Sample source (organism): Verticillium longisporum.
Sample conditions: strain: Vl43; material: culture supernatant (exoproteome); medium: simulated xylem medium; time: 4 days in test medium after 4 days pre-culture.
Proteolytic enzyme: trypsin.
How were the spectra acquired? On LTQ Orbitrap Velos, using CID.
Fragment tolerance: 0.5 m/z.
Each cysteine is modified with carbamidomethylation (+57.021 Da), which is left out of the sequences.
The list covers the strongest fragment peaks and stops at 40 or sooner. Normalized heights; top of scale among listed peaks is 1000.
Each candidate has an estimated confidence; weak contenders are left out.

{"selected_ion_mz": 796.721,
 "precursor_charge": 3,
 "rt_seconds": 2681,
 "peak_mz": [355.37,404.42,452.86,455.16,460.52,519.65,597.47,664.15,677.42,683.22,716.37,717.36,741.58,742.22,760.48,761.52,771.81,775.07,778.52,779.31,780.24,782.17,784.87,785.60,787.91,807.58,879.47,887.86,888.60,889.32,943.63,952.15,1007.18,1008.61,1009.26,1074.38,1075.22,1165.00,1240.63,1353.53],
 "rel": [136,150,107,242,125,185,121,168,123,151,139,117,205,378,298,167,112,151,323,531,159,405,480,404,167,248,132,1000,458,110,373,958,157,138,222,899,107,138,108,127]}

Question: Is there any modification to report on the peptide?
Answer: No modification to report.

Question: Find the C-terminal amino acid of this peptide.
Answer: Arginine [R].

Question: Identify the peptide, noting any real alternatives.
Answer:
1) QLMLQYEENSDETPLHTLAR (confident, 99%)

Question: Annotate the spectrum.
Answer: {"y7 2+": 404.42, "y4": 460.52, "y5": 597.47, "y12 2+": 677.42, "y18 3+": 716.37, "y13 2+": 742.22, "b6-NH3": 760.48, "b6-NH3 M+1": 761.52, "y7": 807.58, "y15 2+": 887.86, "b7-NH3": 889.32, "y16 2+": 952.15, "y17 2+": 1008.61, "y18 2+": 1074.38, "y12": 1353.53}

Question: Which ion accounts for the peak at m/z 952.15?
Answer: Peak m/z 952.15 -> y16 2+: the last 16 residues (QYEENSDETPLHTLAR), charge 2+.

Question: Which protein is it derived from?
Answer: Dockerin type 1 (BN1708_003312, A0A0G4LDD9), residues 253 to 272; number of other genes with the same peptide: 2.

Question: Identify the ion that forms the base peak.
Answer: The peak at m/z 887.86 is y15 2+: the last 15 residues (YEENSDETPLHTLAR), charge 2+.

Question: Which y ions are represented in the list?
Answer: y4, y5, y7, y12, y13, y15, y16, y17 and y18.